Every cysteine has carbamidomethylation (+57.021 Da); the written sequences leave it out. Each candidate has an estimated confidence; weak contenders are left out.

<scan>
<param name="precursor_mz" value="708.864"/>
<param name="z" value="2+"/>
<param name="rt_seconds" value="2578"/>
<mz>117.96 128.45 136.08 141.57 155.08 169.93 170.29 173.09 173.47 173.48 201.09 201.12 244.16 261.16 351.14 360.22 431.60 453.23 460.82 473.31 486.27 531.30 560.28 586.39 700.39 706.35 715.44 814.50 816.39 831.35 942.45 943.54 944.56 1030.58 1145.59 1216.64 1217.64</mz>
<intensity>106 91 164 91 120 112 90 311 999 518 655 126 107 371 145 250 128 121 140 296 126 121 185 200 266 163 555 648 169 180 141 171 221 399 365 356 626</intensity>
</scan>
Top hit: AEADSEVEILVGGK, probability 99%
Molecular formula: C60H101N15O24
Theoretical neutral mass: 1415.7144 Da
Intensity explained: 48%
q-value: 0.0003
Organism: Schizosaccharomyces japonicus
Observed mass: 1415.713 Da
Residues the ladder does not order: A1-E2, G12-K14
Marked peaks:
173.09  a2
201.09  b2
261.16  y3
360.22  y4
473.31  y5
586.39  y6
715.44  y7
814.50  y8
831.35  b8
943.54  y9
1030.58  y10
1145.59  y11
1216.64  y12

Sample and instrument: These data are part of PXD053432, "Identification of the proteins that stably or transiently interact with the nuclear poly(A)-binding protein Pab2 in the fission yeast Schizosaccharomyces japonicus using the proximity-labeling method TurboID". The material is from Schizosaccharomyces japonicus. Conditions of this sample: material: vegetative cells; genotype: Pab2-TurboID fusion; treatment: bait: Pab2-TurboID proximity labeling; extract: streptavidin enrichment of biotinylated proteins. Digestion of the proteins employed trypsin. The instrument was Orbitrap Fusion, and the fragmentation method was HCD.